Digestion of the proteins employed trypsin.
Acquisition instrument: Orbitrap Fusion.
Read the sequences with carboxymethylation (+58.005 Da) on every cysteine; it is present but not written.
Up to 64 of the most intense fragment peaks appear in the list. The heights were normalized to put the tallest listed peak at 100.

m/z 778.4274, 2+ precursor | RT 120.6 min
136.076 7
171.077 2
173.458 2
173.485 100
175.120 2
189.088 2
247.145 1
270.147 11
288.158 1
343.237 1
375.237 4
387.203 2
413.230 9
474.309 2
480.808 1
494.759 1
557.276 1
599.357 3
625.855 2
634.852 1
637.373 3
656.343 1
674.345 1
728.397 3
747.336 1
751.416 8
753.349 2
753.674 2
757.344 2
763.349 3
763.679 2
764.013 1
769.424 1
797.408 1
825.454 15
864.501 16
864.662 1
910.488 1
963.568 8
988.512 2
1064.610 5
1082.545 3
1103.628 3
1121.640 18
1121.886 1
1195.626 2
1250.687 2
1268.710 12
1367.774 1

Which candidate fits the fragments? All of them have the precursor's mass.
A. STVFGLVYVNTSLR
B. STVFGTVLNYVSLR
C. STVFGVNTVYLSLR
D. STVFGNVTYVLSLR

Best fit: B
Match counts for b and y ions: 9 for A, 15 for B, 9 for C and 9 for D.

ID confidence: very high, 99%
Fragment assignments:
1121.64,y10
864.50,y7
1268.71,y11
270.15,b3-H2O
963.57,y8
751.42,y6
136.08,imm(Y)
1064.61,y9
375.24,y3
1082.55,b10
1103.63,y10-H2O
637.37,y5
1250.69,y11-H2O
189.09,b2
625.86,y11-H2O^2+
474.31,y4
175.12,y1
171.08,b2-H2O
634.85,y11^2+
288.16,b3
769.42,precursor-H2O^2+
247.15,internal VF
1367.77,y12